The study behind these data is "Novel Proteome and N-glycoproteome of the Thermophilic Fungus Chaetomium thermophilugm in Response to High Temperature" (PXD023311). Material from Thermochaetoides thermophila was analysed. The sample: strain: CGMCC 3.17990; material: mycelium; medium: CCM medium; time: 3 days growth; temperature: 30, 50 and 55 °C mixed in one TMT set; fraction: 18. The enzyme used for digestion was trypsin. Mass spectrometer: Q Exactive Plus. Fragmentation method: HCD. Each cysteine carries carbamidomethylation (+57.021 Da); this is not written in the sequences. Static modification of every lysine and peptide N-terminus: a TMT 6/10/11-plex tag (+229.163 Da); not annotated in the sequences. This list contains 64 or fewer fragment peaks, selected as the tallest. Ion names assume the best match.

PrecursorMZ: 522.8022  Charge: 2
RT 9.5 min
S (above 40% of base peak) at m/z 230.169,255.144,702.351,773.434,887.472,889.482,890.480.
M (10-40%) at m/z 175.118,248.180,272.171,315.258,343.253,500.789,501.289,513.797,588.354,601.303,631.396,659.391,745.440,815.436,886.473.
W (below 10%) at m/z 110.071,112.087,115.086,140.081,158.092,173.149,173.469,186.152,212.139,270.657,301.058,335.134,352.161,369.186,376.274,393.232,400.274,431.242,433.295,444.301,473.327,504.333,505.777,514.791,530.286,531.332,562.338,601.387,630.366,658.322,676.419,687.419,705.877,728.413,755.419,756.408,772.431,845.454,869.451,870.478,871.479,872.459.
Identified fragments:
b6 773.43
y7 702.35
y2-NH3 255.14
whole tag 230.17
b5 659.39
y2 272.17
b1 343.25
y1 175.12
a1 315.26
b4 588.35
y6 601.30
parent-H2O²⁺ 513.80
a6 745.44
a5 631.40
y3-NH3 369.19
b2 444.30
y1-NH3 158.09
R-NH3 immonium 112.09
b3 531.33
b7 870.48
b6-NH3 756.41
b6-H2O 755.42
Call: LTSGANPR
Confidence: 99%
Runners-up: n/a
Modifications: only the fixed ones
Molecular formula: C41[13C]4H78N13[15N]O14
Intensity explained: 48%
Measured neutral mass: 1043.590 Da
Residues the ladder does not order: none